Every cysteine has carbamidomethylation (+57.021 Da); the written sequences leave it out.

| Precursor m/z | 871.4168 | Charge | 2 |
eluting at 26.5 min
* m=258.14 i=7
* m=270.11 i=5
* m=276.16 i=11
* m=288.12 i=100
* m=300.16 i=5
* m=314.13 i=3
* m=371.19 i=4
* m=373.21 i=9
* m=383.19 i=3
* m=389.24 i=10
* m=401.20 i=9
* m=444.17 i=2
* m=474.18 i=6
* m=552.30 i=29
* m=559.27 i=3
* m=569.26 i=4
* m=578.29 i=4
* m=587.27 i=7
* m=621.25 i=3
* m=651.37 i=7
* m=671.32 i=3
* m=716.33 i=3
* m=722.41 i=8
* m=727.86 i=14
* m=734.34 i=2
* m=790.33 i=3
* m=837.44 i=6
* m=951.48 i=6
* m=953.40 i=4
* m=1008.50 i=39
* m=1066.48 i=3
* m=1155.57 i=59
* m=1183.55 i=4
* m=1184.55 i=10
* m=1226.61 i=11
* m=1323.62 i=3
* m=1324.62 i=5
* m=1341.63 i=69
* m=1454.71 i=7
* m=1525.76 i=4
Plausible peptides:
* SEALN(deam)AFGNDAVYIEK: 0.99
Modified residues: deamidation on N5
Molecular formula: C77H116N18O28
Mass error: -0.9 ppm
Bonds covered: 13 of 15
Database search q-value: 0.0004
Taxon: Myxococcus xanthus
Residues the ladder does not order: S1-E2, E15-K16
Fragment annotation: y2-H2O (258.14), b3-H2O (270.11), y2 (276.16), b3 (288.12), int ALN(deam) (300.16), int ALN(deam)A (371.19), a4 (373.21), b4-H2O (383.19), y3 (389.24), b4 (401.20), y4 (552.30), a6 (559.27), b6-H2O (569.26), y10^2 (578.29), b6 (587.27), y5 (651.37), y12^2 (671.32), b7-H2O (716.33), y6 (722.41), y13^2 (727.86), y7 (837.44), y8 (951.48), y9 (1008.50), y10 (1155.57), y11 (1226.61), y12-H2O (1323.62), y12-H2O+i (1324.62), y12 (1341.63), y13 (1454.71), y14 (1525.76)

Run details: The sample derives from Myxococcus xanthus DK 1622. The sample: strain: DK1622 background; material: cells. Digestion was done with trypsin. Precursors were fragmented using HCD; instrument: Orbitrap Exploris 480.